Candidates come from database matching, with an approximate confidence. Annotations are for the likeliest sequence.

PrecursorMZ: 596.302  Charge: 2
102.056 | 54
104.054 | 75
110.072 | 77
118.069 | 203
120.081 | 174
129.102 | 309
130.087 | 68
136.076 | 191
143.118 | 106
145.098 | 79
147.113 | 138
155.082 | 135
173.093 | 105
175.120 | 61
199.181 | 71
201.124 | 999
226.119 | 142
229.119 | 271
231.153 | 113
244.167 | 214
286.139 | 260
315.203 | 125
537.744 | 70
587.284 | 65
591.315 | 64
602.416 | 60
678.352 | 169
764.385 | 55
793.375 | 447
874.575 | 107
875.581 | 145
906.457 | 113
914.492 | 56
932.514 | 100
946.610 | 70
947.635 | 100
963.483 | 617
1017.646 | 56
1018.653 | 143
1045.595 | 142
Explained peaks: 147.113: y1; 244.167: y2; 315.203: y3; 591.315: y5; 678.352: y6; 793.375: y7; 906.457: y8; 963.483: y9; 229.119: b2; 286.139: b3; 129.102: y1-18; 130.087: y1-17; 201.124: a2; 102.056: Imm-E; 120.081: Imm-F
Rank 1: DLGLDSFEAPK
How sure: very strong
Modified residues: none; Formula: C53H82N12O19; Monoisotopic mass: 1190.5819 Da; Order taken from the database: D1-L2, F7-E8

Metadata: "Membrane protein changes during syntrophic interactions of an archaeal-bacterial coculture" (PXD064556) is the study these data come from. Organisms in this study: Nitratidesulfovibrio vulgaris str. Hildenborough and Methanococcus maripaludis S2. Conditions of this sample: treatment: monoculture; material: whole cells; medium: CCMA medium, anaerobic, 37 °C; time: stationary phase. Proteins were cut into peptides with trypsin. Run on Orbitrap Exploris 480, fragmented with HCD.